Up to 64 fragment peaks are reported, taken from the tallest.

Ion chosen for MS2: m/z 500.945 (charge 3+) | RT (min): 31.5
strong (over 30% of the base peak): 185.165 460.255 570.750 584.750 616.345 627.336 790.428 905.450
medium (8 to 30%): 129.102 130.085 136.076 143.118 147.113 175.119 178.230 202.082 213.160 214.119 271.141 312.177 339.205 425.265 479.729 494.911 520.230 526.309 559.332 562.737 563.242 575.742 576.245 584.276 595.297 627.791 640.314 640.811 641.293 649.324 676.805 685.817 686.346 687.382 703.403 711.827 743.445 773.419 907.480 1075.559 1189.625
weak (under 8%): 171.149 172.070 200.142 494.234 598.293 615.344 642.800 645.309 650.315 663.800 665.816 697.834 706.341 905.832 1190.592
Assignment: LPQIYAQAGVSTPR
Confidence: 90%
Molecular formula: C67H109N19O20 | Calculated monoisotopic mass: 1499.8096 Da | Explained intensity: 14% | Bonds covered: 7 of 13 | From protein: Phycobiliprotein ApcE (apcE, M9PS01) | Residues: 250-263 | Measured neutral mass: 1499.813 Da
Annotation: 136.076 Imm-Y, 175.119 y1, 339.205 b3, 460.255 y4, 559.332 y5, 615.344 b5, 616.345 y6, 687.382 y7

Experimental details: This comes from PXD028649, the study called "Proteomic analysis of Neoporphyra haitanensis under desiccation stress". The sample originates from Pyropia haitanensis. Freeze-dried thalli lysed in SDT buffer, acetone-precipitated, trypsin-digested, desalted; peptides fractionated and analysed by nano-LC (Easy-nLC 1200, PepMap C18) MS/MS on an Orbitrap Fusion Lumos; label-free quantification. Conditions of this sample: material: thalli; treatment: hydrated (control). The protease used was trypsin. These are HCD spectra acquired on Orbitrap Fusion Lumos.